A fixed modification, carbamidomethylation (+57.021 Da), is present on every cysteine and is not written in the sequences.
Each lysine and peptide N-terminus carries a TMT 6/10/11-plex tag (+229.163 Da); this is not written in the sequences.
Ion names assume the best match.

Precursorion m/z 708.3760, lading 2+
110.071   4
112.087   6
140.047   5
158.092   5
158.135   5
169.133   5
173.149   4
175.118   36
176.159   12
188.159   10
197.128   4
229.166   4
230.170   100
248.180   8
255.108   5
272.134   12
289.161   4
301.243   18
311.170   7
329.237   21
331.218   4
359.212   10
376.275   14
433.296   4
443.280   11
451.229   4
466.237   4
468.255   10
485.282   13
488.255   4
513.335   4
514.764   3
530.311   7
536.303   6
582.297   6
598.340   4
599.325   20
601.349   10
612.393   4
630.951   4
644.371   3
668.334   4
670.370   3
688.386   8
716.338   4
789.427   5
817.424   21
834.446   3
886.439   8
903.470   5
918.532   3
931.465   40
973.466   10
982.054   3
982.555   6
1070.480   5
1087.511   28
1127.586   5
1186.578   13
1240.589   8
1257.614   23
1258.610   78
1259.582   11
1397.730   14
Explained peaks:
whole tag 230.170
b7 931.465
y1 175.118
y10 1087.511
b6 817.424
b1 329.237
y5 599.325
a1 301.243
y4 485.282
y2-NH3 272.134
b2 443.280
b4 601.349
y9 973.466
y4-NH3 468.255
b5 688.386
y8 886.439
b3 530.311
int. NPV 311.170
y5-NH3 582.297
imm(R-NH3) 112.087
int. PV-CO 169.133
y1-NH3 158.092
b9 1127.586
y10-NH3 1070.480
a7 903.470
a6 789.427
y2 289.161
int. PV 197.128
b5-H2O 670.370
Candidate peptides:
#1 VNSASENPVNR 0.99
Modifications: only the fixed ones | Molecular formula: C55[13C]4H99N18[15N]O21 | Monoisotopic mass: 1414.7367 Da | Precursor error: +0.5 ppm | Explained intensity: 59% | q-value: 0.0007 | Protein match: Exosome complex component 10 (NEMVEDRAFT_v1g129645, A7SSB3) | Position in protein: 205-215 | Order not fixed by the main ion series: P8-V9

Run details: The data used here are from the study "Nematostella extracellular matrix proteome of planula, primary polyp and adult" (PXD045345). Biological source: Nematostella vectensis. Sample details: material: decellularized mesoglea (extracellular matrix). Protein digestion was performed with trypsin. Note that the instrument was Q Exactive.